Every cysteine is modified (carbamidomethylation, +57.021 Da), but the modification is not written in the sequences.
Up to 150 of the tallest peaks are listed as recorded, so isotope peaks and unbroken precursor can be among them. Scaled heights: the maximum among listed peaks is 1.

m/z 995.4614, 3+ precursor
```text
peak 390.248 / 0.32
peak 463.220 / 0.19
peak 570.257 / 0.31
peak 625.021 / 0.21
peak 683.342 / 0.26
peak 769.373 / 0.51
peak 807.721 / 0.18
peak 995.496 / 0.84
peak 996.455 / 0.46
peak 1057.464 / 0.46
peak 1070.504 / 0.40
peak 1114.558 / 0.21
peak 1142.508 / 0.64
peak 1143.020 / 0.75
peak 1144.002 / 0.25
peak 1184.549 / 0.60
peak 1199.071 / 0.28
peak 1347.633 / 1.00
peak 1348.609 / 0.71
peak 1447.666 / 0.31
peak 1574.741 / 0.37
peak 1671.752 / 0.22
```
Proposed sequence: VSDGTQIGLYECSGAVYNSDVTYDSKR
Probability: 90%
Other contenders: nothing close
Modifications: only the fixed ones; Elemental formula: C126H194N34O48S; Monoisotopic mass: 2983.3505 Da; Bonds covered: 9 of 26; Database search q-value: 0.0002; Observed mass: 2983.362 Da; Order not fixed by the main ion series: V1-Q6, G8-L9, Y10-S13, G14-V16, S19-V21, T22-D24, S25-R27
Annotated peaks: y3 390.248, y6 769.373, y9 1070.504, y10 1184.549, y11 1347.633, y14 1574.741, y18^2 1057.464, y20^2 1142.508, y21^2 1199.071, b6-H2O 570.257, b7-H2O 683.342, GLYE internal 463.220

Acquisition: Sample details: organism: Plasmodium falciparum; strain: NF54; extract: streptavidin pull-down of biotinylated proteins; method: nanoLC-MS/MS Orbitrap Exploris 480 DDA positive mode. The digest was prepared with trypsin. Fragmented using HCD.